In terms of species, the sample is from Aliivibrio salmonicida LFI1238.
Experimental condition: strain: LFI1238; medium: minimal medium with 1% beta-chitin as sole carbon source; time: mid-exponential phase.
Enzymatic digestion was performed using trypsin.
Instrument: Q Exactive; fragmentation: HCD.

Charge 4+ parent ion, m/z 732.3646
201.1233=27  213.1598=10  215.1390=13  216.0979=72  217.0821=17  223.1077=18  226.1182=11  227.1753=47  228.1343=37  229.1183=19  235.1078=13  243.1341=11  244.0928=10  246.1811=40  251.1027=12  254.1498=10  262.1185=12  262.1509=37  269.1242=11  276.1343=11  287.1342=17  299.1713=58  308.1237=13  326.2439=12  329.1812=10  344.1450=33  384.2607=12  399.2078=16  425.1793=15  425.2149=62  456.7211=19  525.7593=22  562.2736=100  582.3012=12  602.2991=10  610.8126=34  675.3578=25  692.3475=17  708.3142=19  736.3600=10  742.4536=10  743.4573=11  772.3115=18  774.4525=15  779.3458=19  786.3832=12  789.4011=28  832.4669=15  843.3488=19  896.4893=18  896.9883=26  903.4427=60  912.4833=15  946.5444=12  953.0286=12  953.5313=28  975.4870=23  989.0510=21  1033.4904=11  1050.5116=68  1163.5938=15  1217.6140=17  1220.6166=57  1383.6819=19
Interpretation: LANLEDKQLNTDTSYGLFNNIHYSR, probability 0.98
Modifications: none
Theoretical neutral mass: 2925.4257 Da
Explained intensity: 58%
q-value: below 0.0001
Organism: Aliivibrio salmonicida
Neutral mass: 2925.429 Da
Peak labels:
215.1390 → internal-LE-CO
216.0979 → internal-NT
217.0821 → internal-TD
223.1077 → internal-SY-CO
228.1343 → internal-NL
243.1341 → internal-LE
251.1027 → internal-SY
262.1185 → internal-FN
262.1509 → y2
299.1713 → b3
308.1237 → internal-SYG
329.1812 → internal-LNT
425.2149 → y3
525.7593 → y8++
562.2736 → y4
582.3012 → y9++
602.2991 → y10-NH3++
610.8126 → y10++
675.3578 → y5
692.3475 → y11++
786.3832 → y13++
789.4011 → y6
903.4427 → y7
912.4833 → b8
1033.4904 → y8-NH3
1050.5116 → y8
1163.5938 → y9
1220.6166 → y10
1383.6819 → y11